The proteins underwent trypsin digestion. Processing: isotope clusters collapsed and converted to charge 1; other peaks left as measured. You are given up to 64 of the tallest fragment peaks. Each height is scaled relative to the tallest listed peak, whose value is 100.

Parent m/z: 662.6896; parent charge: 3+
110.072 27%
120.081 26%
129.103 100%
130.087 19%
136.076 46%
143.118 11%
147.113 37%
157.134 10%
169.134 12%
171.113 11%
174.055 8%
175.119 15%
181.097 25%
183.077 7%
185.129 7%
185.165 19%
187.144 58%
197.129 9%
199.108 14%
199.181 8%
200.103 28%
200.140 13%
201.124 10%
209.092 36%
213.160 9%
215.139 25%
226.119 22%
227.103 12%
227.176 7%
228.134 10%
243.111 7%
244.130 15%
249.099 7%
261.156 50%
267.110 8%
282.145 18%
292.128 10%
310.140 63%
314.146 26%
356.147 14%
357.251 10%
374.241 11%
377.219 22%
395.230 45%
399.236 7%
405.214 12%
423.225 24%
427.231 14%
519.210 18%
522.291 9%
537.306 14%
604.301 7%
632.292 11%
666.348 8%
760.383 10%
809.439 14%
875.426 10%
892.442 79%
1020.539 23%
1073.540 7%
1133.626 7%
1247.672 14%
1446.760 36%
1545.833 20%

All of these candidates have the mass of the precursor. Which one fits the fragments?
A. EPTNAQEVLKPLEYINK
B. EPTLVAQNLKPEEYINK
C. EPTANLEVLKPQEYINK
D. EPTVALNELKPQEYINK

Answer B: EPTLVAQNLKPEEYINK.

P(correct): 99%
Peak labels:
129.103: y1-H2O
130.087: y1-NH3
136.076: immonium Y
143.118: internal VA-CO
147.113: y1
171.113: internal VA
185.165: internal LV-CO
187.144: internal TL-CO
197.129: internal TL-H2O
199.108: a2
200.103: internal AQ
200.140: internal NL-CO
209.092: b2-H2O
213.160: internal LV
215.139: internal TL
227.103: b2
228.134: internal NL
243.111: internal QN
244.130: y2-NH3
261.156: y2
310.140: b3-H2O
314.146: internal AQN
356.147: internal PEE
374.241: y3
423.225: b4-H2O
427.231: internal AQNL
519.210: internal PEEY
522.291: b5-H2O
537.306: y4
632.292: internal PEEYI
666.348: y5
892.442: y7
1020.539: y8
1133.626: y9
1247.672: y10
1446.760: y12
1545.833: y13